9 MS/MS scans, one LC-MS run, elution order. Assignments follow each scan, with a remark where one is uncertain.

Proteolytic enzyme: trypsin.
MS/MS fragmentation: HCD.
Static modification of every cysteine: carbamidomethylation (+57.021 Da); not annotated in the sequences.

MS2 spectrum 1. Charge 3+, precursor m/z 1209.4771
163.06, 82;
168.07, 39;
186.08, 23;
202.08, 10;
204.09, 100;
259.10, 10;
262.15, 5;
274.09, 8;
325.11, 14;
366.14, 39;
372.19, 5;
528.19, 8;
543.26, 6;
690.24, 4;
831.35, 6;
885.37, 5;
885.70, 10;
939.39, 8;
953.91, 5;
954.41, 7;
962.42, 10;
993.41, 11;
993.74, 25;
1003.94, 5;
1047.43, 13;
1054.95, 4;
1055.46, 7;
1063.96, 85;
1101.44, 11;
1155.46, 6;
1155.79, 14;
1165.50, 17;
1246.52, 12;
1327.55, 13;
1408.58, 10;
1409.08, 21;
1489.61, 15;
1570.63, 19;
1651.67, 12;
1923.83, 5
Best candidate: NSGLYTCQANNSASGHSR with an N-glycan of about 1703 Da, composition not settled (confidence 90%)
Assigned peaks: y2 = 262.15; y5 = 543.26; b2 = 202.08; b3 = 259.10; b4 = 372.19; HexNAc-2H2O = 168.07; HexNAc-H2O = 186.08; HexNAc = 204.09; HexHexNAc = 366.14; Hex2HexNAc = 528.19; Y3(3+) = 831.35; Y4(3+) = 885.37; Y5(3+) = 939.39; Y0(2+) = 962.42; Y1(2+) = 1063.96; Y2(2+) = 1165.50; Y3(2+) = 1246.52; Y4(2+) = 1327.55; Y5(2+) = 1408.58; Y0 = 1923.83; Y4(3+) isotope = 885.70; Y5(2+) isotope = 1409.08

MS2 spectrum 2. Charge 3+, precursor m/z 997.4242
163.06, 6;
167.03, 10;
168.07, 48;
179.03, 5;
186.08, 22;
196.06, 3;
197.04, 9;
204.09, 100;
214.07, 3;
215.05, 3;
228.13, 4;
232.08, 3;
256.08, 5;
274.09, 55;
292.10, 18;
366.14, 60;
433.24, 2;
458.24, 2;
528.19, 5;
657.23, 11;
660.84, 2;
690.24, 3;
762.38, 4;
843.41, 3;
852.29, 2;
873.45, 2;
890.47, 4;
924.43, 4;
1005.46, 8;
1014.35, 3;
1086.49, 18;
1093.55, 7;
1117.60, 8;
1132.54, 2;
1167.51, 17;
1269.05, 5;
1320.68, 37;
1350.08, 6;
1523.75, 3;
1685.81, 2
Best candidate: VQPFN[+1872.6505]VTQGK (confidence 90%)
Mass error: +2.5 ppm; Cleavages seen: 2 of 9; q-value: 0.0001; Order not shown by the fragments: V1-Q2, P3-V6, T7-K10
Assigned peaks: y4 = 433.24; y8 = 890.47; b2 = 228.13; y8-17 = 873.45; HexNAc-2H2O = 168.07; HexNAc-H2O = 186.08; HexNAc = 204.09; NeuAc-H2O = 274.09; NeuAc = 292.10; HexHexNAc = 366.14; Hex2HexNAc = 528.19; HexHexNAcNeuAc = 657.23; Y1(2+) = 660.84; Y2(2+) = 762.38; Y3(2+) = 843.41; Y4(2+) = 924.43; Y5(2+) = 1005.46; Y0 = 1117.60; Y1 = 1320.68; Y2 = 1523.75; Y3 = 1685.81; int. PFNV = 458.24

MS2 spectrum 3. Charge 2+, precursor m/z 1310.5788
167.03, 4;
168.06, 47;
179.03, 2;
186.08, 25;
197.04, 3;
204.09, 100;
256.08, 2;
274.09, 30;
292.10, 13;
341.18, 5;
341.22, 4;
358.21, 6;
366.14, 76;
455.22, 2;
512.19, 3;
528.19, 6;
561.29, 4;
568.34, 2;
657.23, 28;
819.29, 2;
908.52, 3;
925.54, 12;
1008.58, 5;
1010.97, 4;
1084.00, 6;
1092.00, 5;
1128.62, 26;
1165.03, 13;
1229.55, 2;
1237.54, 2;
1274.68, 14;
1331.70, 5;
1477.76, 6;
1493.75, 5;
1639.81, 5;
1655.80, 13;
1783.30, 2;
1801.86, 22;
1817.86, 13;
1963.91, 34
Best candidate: LLNINPN[+1694.6027]K (confidence 90%)
Mass error: +0.4 ppm; Cleavages seen: 2 of 7; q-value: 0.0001; Order not shown by the fragments: L1-N3, I4-N5, P6-K8
Assigned peaks: y3 = 358.21; b3 = 341.22; b5 = 568.34; y3-17 = 341.18; y4-17 = 455.22; HexNAc-2H2O = 168.06; HexNAc-H2O = 186.08; HexNAc = 204.09; NeuAc-H2O = 274.09; NeuAc = 292.10; HexHexNAc = 366.14; HexHexNAcFuc = 512.19; Hex2HexNAc = 528.19; HexHexNAcNeuAc = 657.23; Y0 = 925.54; Y1 = 1128.62; Y1+Fuc = 1274.68; Y2 = 1331.70; Y2+Fuc = 1477.76; Y3 = 1493.75; Y4 = 1655.80; Y5 = 1817.86

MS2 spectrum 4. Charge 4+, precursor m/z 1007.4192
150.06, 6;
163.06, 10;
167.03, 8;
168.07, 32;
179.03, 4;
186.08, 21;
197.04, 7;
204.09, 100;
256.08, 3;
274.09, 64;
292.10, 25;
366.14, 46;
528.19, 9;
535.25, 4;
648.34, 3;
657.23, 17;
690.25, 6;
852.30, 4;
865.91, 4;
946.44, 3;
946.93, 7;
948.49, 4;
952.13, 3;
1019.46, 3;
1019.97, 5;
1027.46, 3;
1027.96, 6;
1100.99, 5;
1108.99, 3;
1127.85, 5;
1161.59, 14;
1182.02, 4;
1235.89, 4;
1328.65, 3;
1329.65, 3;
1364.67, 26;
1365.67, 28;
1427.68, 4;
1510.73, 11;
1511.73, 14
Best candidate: NVTAQICIDK plus an N-glycan near 2864 Da; its composition is open, taking the precursor as the M+1 isotope peak (confidence 90%)
Assigned peaks: y4 = 535.25; y5 = 648.34; y8 = 948.49; HexNAc-2H2O = 168.07; HexNAc-H2O = 186.08; HexNAc = 204.09; HexHexNAc = 366.14; Hex2HexNAc = 528.19; Y4(2+) = 946.44; Y5(2+) = 1027.46; Y0 = 1161.59; Y1 = 1364.67; Y1+Fuc = 1510.73; Y5(2+) isotope = 1027.96; Y1 isotope = 1365.67; Y1+Fuc isotope = 1511.73

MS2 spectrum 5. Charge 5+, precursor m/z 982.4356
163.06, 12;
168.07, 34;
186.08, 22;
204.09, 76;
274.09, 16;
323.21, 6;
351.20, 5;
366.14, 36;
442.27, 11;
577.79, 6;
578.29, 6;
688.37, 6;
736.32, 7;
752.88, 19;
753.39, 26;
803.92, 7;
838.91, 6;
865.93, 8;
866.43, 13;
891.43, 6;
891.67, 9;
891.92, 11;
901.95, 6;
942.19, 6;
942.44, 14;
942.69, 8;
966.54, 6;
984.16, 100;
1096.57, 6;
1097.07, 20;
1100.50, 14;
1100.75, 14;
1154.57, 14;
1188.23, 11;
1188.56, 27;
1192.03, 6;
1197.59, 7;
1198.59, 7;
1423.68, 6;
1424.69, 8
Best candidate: unidentified

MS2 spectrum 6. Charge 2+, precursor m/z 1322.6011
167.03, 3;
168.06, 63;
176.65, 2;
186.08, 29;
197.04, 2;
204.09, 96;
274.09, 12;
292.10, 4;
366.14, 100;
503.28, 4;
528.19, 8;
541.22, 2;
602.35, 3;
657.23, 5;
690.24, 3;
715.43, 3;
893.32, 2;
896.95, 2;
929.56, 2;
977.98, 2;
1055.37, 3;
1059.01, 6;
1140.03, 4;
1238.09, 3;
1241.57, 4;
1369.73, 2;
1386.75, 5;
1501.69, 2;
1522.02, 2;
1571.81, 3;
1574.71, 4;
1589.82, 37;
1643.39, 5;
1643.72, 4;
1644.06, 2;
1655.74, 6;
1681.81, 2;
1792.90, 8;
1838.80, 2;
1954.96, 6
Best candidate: EVNDTLLVNELK carrying about 1257 Da of N-glycan of unsettled composition (confidence 90%)
Assigned peaks: y4 = 503.28; y5 = 602.35; y6 = 715.43; y8 = 929.56; b5-18 = 541.22; HexNAc-2H2O = 168.06; HexNAc-H2O = 186.08; HexNAc = 204.09; HexHexNAc = 366.14; Hex2HexNAc = 528.19; Y2(2+) = 896.95; Y3(2+) = 977.98; Y4(2+) = 1059.01; Y5(2+) = 1140.03; Y0 = 1386.75; Y1 = 1589.82; Y2 = 1792.90; Y3 = 1954.96

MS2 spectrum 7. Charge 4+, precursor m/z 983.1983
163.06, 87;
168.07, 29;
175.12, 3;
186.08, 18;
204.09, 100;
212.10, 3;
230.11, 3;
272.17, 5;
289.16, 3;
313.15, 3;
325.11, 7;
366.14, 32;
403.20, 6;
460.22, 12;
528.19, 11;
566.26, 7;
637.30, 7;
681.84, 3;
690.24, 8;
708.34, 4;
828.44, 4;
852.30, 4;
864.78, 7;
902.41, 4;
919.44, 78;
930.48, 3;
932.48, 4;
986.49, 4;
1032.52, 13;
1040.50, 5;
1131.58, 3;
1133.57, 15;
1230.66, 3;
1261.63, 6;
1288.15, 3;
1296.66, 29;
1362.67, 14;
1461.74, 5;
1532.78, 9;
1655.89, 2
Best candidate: VN[+1540.5285]LTTNTIAVTQTLPNAAYNNR (confidence 90%)
Mass error: -1.1 ppm; Cleavages seen: 13 of 21; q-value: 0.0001; Order not shown by the fragments: V1-I8, P15-N16
Assigned peaks: y1 = 175.12; y2 = 289.16; y3 = 403.20; y4 = 566.26; y5 = 637.30; y6 = 708.34; y8 = 919.44; y8(2+) = 460.22; y9 = 1032.52; y10 = 1133.57; y11 = 1261.63; y12 = 1362.67; y12(2+) = 681.84; y13 = 1461.74; y14 = 1532.78; y8-17 = 902.41; HexNAc-2H2O = 168.07; HexNAc-H2O = 186.08; HexNAc = 204.09; HexHexNAc = 366.14; Hex2HexNAc = 528.19; Y1(3+) = 864.78; Y2(3+) = 932.48; Y3(3+) = 986.49; Y4(3+) = 1040.50; Y1(2+) = 1296.66; int. PN = 212.10; int. TQ = 230.11

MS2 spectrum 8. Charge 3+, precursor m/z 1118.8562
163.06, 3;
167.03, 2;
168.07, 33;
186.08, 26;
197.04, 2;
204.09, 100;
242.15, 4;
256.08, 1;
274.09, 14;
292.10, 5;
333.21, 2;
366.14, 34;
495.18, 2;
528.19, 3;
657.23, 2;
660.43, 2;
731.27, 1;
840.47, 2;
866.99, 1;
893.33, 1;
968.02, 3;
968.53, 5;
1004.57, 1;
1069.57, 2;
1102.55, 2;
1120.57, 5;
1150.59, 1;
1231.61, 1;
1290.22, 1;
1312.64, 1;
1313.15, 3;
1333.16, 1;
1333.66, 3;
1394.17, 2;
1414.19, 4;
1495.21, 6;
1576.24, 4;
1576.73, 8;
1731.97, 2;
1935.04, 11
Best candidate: LQLSNGNMTLTLLSVK carrying about 1623 Da of N-glycan of unsettled composition (confidence 90%)
Assigned peaks: y3 = 333.21; y6 = 660.43; b2 = 242.15; HexNAc-2H2O = 168.07; HexNAc-H2O = 186.08; HexNAc = 204.09; HexHexNAc = 366.14; Hex2HexNAc = 528.19; Y1(2+) = 968.02; Y2(2+) = 1069.57; Y3(2+) = 1150.59; Y4(2+) = 1231.61; Y5(2+) = 1312.64; Y0 = 1731.97; Y1 = 1935.04; Y1(2+) isotope = 968.53; Y5(2+) isotope = 1313.15

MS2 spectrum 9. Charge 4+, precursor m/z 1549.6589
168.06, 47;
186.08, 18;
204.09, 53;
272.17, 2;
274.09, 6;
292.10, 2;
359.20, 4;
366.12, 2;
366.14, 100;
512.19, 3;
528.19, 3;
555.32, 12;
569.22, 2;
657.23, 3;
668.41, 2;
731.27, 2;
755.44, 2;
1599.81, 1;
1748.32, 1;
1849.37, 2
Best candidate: no reliable match